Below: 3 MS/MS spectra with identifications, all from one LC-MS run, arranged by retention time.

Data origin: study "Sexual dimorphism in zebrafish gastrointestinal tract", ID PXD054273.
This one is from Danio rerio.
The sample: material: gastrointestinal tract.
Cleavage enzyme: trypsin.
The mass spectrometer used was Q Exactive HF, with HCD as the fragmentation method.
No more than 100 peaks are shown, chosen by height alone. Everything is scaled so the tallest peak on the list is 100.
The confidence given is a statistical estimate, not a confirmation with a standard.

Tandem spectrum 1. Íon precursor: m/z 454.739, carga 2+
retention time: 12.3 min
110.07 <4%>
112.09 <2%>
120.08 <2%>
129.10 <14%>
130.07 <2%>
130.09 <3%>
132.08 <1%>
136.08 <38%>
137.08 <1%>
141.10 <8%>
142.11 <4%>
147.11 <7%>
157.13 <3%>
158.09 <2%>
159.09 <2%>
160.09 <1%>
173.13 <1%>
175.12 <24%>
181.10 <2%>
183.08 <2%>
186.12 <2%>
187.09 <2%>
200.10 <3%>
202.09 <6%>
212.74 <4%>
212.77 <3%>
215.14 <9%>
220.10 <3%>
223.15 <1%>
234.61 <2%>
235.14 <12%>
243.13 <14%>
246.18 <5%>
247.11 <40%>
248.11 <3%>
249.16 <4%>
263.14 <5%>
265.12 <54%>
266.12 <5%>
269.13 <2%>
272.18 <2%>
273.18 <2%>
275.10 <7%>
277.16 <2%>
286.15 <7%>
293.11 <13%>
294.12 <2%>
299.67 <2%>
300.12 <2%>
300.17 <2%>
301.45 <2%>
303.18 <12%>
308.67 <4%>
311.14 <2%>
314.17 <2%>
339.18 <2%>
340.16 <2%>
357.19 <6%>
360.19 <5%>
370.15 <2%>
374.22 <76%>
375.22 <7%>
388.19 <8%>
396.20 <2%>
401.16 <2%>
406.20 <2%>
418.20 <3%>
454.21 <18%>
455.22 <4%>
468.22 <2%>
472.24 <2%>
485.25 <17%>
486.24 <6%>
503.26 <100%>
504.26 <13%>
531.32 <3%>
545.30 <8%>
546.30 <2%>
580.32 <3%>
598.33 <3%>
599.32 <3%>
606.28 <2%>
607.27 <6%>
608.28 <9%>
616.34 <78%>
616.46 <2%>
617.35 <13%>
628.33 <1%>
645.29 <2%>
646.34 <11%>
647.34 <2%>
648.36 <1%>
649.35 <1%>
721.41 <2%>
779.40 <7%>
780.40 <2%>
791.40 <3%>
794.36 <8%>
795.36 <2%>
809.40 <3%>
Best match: VYTPSDVK 0.85
Formula: C41H65N9O14
Protein's organism: Danio rerio
Neutral mass: 907.463 Da
Peptide ends: one end was not made by the enzyme
Order not shown by the fragments: P4-D6
Fragment annotation:
m/z 147.11: y1
m/z 246.18: y2
m/z 545.30: y5
m/z 646.34: y6
m/z 809.40: y7
m/z 263.14: b2
m/z 129.10: y1-H2O
m/z 130.09: y1-NH3
m/z 628.33: y6-H2O
m/z 791.40: y7-H2O
m/z 396.20: y7-H2O++
m/z 645.29: b6-H2O
m/z 235.14: a2
m/z 136.08: imm(Y)
m/z 137.08: imm(Y) 13C
m/z 546.30: y5 13C
m/z 647.34: y6 13C

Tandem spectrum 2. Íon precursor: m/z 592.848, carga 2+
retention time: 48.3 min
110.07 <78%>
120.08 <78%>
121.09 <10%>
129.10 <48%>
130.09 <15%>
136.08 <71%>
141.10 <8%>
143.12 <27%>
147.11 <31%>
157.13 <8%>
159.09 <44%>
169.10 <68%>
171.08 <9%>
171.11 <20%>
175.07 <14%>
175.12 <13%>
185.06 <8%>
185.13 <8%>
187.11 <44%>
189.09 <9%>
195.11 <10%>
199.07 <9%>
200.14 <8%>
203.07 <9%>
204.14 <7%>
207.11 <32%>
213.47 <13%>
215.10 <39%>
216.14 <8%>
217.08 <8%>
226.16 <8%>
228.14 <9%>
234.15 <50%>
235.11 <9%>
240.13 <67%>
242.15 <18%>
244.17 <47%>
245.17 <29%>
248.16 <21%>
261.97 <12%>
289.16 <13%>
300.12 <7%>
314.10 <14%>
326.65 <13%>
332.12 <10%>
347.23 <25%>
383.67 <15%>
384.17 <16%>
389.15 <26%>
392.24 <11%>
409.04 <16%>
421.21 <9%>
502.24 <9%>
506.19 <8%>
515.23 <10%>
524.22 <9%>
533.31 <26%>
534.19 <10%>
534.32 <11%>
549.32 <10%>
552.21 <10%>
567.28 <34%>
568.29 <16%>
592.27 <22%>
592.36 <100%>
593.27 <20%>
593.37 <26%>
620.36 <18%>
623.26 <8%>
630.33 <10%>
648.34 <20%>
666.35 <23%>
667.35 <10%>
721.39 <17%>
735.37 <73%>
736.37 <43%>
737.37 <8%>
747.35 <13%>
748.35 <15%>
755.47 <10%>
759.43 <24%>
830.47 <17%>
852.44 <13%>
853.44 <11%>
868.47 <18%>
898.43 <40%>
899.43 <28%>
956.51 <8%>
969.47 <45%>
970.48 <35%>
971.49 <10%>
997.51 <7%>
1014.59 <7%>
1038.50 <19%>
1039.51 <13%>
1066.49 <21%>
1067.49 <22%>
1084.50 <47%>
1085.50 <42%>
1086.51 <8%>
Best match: AVAIAPSLDLSK 0.90
Formula: C53H93N13O17
Protein's organism: Danio rerio
Neutral mass: 1183.681 Da
Peptide ends: one end was not made by the enzyme
Order not shown by the fragments: A1-V2, P6-D9
Fragment annotation:
m/z 147.11: y1
m/z 234.15: y2
m/z 347.23: y3
m/z 759.43: y7
m/z 830.47: y8
m/z 1014.59: y10
m/z 171.11: b2
m/z 242.15: b3
m/z 129.10: y1-H2O
m/z 130.09: y1-NH3
m/z 216.14: y2-H2O
m/z 143.12: a2

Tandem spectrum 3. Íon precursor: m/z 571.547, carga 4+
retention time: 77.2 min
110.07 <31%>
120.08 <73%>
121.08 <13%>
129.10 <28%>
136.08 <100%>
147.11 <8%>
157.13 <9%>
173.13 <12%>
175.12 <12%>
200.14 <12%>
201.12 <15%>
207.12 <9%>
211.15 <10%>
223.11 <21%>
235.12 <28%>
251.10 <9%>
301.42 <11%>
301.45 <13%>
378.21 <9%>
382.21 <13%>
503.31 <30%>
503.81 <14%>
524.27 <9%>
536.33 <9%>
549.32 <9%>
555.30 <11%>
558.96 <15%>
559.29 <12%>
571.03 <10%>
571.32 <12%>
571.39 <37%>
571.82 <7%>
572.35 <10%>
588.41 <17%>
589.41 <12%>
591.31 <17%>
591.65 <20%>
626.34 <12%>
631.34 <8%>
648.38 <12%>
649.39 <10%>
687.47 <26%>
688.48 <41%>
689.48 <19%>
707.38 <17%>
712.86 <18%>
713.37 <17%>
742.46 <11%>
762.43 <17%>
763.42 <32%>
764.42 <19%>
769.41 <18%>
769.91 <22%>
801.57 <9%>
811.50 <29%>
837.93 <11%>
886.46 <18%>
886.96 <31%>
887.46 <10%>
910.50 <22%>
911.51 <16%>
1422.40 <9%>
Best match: YSLFPHLYTLFHHAHVSGR isolated at M+1 0.99
Formula: C109H152N30O25
Protein's organism: Danio rerio
Neutral mass: 2282.159 Da (M+1 peak)
Order not shown by the fragments: Y1-S2, L3-F4, T9-L10, F11-H12, H15-G18
Fragment annotation:
m/z 175.12: y1
m/z 555.30: y5
m/z 626.34: y6
m/z 382.21: y7++
m/z 524.27: y9++
m/z 631.34: y11++
m/z 712.86: y12++
m/z 769.41: y13++
m/z 837.93: y14++
m/z 558.96: y14+++
m/z 886.46: y15++
m/z 591.31: y15+++
m/z 251.10: b2
m/z 223.11: a2
m/z 173.13: int(SL-CO)
m/z 201.12: int(SL)
m/z 207.12: int(PH-CO)
m/z 235.12: int(PH)
m/z 110.07: imm(H)
m/z 120.08: imm(F)
m/z 136.08: imm(Y)
m/z 121.08: imm(F) 13C
m/z 559.29: y14+++ 13C
m/z 591.65: y15+++ 13C
m/z 713.37: y12++ 13C
m/z 769.91: y13++ 13C
m/z 886.96: y15++ 13C
m/z 887.46: y15++ 13C2